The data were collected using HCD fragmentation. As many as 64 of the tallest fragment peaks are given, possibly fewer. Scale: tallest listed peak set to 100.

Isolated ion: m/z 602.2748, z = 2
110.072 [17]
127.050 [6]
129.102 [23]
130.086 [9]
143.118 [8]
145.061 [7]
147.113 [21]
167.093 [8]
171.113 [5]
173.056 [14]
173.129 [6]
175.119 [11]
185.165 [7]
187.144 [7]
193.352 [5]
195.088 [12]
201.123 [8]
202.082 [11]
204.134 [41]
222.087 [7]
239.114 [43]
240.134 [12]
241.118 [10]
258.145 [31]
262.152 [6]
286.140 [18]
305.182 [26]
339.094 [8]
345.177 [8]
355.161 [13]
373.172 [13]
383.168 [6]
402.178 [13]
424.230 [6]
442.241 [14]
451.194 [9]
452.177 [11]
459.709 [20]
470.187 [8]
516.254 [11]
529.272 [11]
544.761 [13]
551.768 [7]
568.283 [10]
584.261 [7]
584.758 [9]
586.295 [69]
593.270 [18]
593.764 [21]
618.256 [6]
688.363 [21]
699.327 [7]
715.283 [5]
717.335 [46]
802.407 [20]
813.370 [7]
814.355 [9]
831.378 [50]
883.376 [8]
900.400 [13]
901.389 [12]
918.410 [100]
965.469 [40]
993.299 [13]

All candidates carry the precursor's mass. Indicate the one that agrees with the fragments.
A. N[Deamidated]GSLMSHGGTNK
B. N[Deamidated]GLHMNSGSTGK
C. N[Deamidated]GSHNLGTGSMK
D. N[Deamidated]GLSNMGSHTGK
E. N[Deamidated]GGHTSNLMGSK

Option: D; peptide: N[Deamidated]GLSNMGSHTGK. Matched ions (b and y): 6 for A, 9 for B, 4 for C, 16 for D and 4 for E.

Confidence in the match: very high, 99%
Fragment assignments: 110.072 is Imm-H; 129.102 is y1-H2O; 130.086 is y1-NH3; 143.118 is int. GL-CO; 145.061 is a2; 147.113 is y1; 171.113 is int. GL; 173.056 is b2; 173.129 is int. LS-CO; 201.123 is int. LS; 202.082 is int. SN; 204.134 is y2; 239.114 is int. HT; 258.145 is a3; 286.140 is b3; 305.182 is y3; 345.177 is a4; 355.161 is b4-H2O; 373.172 is b4; 383.168 is int. GSHT; 424.230 is y4-H2O; 442.241 is y4; 451.194 is y9-NH3^2; 459.709 is y9^2; 470.187 is b5-NH3; 516.254 is y10^2; 529.272 is y5; 544.761 is y11^2; 568.283 is y6-H2O; 586.295 is y6; 593.270 is precursor-H2O^2; 593.764 is precursor-NH3^2; 618.256 is b6; 699.327 is y7-H2O; 717.335 is y7; 813.370 is y8-H2O; 814.355 is y8-NH3; 831.378 is y8; 900.400 is y9-H2O; 901.389 is y9-NH3; 918.410 is y9